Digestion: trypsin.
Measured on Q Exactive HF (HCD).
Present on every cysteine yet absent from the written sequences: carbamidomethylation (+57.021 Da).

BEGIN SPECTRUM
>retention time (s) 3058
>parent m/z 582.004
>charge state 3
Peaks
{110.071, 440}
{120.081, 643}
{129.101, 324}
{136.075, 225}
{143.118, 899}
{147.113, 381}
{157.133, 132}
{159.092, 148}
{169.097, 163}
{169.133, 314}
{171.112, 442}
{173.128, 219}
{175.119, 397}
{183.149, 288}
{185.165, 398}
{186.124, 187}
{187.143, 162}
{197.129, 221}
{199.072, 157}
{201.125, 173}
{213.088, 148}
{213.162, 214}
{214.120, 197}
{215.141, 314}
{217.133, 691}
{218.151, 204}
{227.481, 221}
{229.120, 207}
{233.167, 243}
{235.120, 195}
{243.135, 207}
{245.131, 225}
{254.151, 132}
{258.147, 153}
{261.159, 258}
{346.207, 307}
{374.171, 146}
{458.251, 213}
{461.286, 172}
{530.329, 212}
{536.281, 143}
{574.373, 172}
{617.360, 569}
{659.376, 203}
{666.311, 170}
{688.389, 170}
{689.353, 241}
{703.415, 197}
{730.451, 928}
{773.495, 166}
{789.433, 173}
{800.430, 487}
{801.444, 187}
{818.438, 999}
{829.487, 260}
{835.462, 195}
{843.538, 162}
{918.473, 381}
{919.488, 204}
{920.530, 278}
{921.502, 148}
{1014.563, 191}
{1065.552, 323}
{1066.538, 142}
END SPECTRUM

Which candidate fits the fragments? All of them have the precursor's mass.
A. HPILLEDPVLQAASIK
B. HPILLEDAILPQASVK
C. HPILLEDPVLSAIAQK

HPILLEDPVLSAIAQK (C).

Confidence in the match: firm
Peak assignments: {"Imm-H": 110.071, "y1-H2O": 129.101, "y1": 147.113, "b2": 235.120, "y2-NH3": 258.147, "y3": 346.207, "b8++": 458.251, "b4": 461.286, "y5": 530.329, "b5": 574.373, "y6": 617.360, "b6": 703.415, "y7": 730.451, "b7-H2O": 800.430, "b7": 818.438, "b9": 1014.563}